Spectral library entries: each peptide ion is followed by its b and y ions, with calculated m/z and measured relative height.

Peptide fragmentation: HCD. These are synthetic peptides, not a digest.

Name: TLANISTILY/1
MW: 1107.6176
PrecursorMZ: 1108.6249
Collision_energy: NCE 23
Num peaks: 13
286.176 7 b3
295.165 12 y2
400.219 70 b4
509.297 9 y4
513.303 310 b5
596.329 44 y5
600.335 145 b6
701.383 299 b7
709.413 58 y6
814.467 999 b8
823.456 29 y7
894.493 24 y8
927.551 604 b9

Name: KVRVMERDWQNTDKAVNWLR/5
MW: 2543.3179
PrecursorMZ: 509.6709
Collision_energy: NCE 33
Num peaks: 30
175.119 616 y1
228.171 20 b2
237.645 23 y3^2
288.203 481 y2
294.666 30 y4^2
338.855 18 b8^3
344.200 22 y5^2
400.882 52 b9^3
443.568 31 b10^3
443.767 70 y7^2
474.282 622 y3
501.280 108 y8^2
507.779 99 b8^2
515.265 45 b12^3
551.804 89 y9^2
553.607 22 b13^3
588.325 999 y4
596.305 77 b14^3
600.819 426 b9^2
601.308 266 y14^3
608.825 122 y10^2
619.984 88 b15^3
664.848 163 b10^2
687.394 328 y5
721.870 65 b11^2
758.431 238 y6
772.394 28 b12^2
829.907 218 b13^2
886.526 28 y7
1001.553 21 y8

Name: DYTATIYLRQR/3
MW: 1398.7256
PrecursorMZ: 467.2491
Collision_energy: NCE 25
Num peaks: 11
175.119 23 y1
279.098 72 b2
303.178 3 y2
368.217 7 y5^2
380.145 19 b3
424.759 19 y6^2
475.283 127 y7^2
510.801 265 y8^2
561.325 999 y9^2
642.857 11 y10^2
735.426 4 y5

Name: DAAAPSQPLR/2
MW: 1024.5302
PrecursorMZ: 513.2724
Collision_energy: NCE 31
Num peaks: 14
175.119 32 y1
187.071 303 b2
258.108 549 b3
288.203 3 y2
300.677 2 y5^2
329.146 76 b4
349.203 280 y6^2
384.722 42 y7^2
385.256 79 y3
513.314 92 y4
600.346 97 y5
697.399 999 y6
768.436 149 y7
839.473 77 y8

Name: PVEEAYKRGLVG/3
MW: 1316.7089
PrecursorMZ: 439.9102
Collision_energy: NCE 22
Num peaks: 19
175.108 36 y2
197.128 124 b2
315.208 13 y6^2
326.171 30 b3
396.740 16 y7^2
432.259 106 y8^2
455.214 53 b4
487.259 12 b8^2
496.780 78 y9^2
501.314 29 y5
515.769 11 b9^2
526.251 55 b5
561.301 999 y10^2
572.311 87 b10^2
610.835 769 y11^2
621.846 48 b11^2
629.409 23 y6
689.314 12 b6
792.473 12 y7

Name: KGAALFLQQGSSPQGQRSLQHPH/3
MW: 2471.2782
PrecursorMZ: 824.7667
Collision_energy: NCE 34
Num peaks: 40
110.071 352 Imm-H
156.077 427 y1
186.124 24 b2
253.130 999 y2
257.161 73 b3
328.198 135 b4
351.221 6 b7^2
390.188 64 y3
441.282 174 b5
507.790 7 b10^2
518.247 15 y4
530.276 6 y9^2
588.350 137 b6
631.331 8 y5
642.831 62 y11^2
686.347 20 y12^2
701.434 101 b7
718.363 9 y6
729.863 23 y13^2
758.374 80 y14^2
822.404 49 y15^2
829.493 58 b8
874.464 29 y7
886.433 61 y16^2
921.484 14 b18^2
942.975 100 y17^2
957.552 23 b9
978.026 41 b19^2
1014.573 8 b10
1016.509 107 y18^2
1042.056 86 b20^2
1059.544 19 y9
1073.051 35 y19^2
1101.605 21 b11
1108.570 21 y20^2
1110.585 123 b21^2
1144.088 9 y21^2
1172.599 36 y22^2
1188.637 17 b12
1284.656 39 y11

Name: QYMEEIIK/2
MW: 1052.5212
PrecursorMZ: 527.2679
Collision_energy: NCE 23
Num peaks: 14
147.113 554 y1
260.197 303 y2
292.129 209 b2
373.281 199 y3
381.707 633 y6^2
423.170 29 b3
463.239 47 y7^2
502.324 608 y4
631.366 999 y5
681.255 12 b5
762.407 966 y6
794.339 29 b6
907.423 13 b7
925.470 133 y7

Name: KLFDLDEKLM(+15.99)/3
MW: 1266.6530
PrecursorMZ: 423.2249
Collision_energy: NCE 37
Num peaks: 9
166.053 797 y1
242.186 250 b2
279.137 592 y2
389.255 229 b3
407.232 381 y3
504.282 999 b4
536.275 403 y4
617.366 98 b5
651.302 275 y5

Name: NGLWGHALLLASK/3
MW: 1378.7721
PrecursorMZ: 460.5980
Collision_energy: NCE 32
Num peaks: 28
147.113 278 y1
172.072 356 b2
209.637 32 y4^2
234.145 507 y2
266.179 18 y5^2
285.156 198 b3
305.182 433 y3
322.721 6 y6^2
333.161 6 b6^2
368.680 7 b7^2
418.266 418 y4
425.222 7 b8^2
426.769 763 y8^2
455.279 596 y9^2
471.235 9 b4
528.257 8 b5
531.350 318 y5
538.306 7 b10^2
548.319 999 y10^2
573.825 17 b11^2
604.861 88 y11^2
633.372 220 y12^2
644.434 268 y6
715.471 435 y7
852.530 100 y8
909.552 215 y9
1095.631 31 y10
1146.642 6 b11

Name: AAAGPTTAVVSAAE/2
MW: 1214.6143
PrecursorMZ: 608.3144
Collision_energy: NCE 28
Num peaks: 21
143.081 181 b2
148.060 854 y1
214.119 65 b3
219.098 999 y2
271.140 105 b4
290.135 125 y3
368.193 23 b5
377.167 227 y4
469.241 47 b6
476.235 124 y5
570.288 94 b7
575.304 53 y6
641.325 175 b8
646.341 24 y7
740.394 370 b9
839.462 200 b10
926.494 145 b11
945.489 19 y10
997.531 125 b12
1002.510 15 y11
1068.568 48 b13

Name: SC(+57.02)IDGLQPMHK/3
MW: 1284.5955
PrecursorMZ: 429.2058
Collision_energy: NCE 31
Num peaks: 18
147.113 121 y1
248.070 406 b2
256.636 86 y4^2
284.172 461 y2
361.154 51 b3
405.718 59 y7^2
415.212 141 y3
463.232 83 y8^2
476.181 42 b4
512.265 999 y4
519.774 31 y9^2
533.202 229 b5
599.789 18 y10^2
640.324 52 y5
646.286 42 b6
753.408 32 y6
810.429 129 y7
925.456 204 y8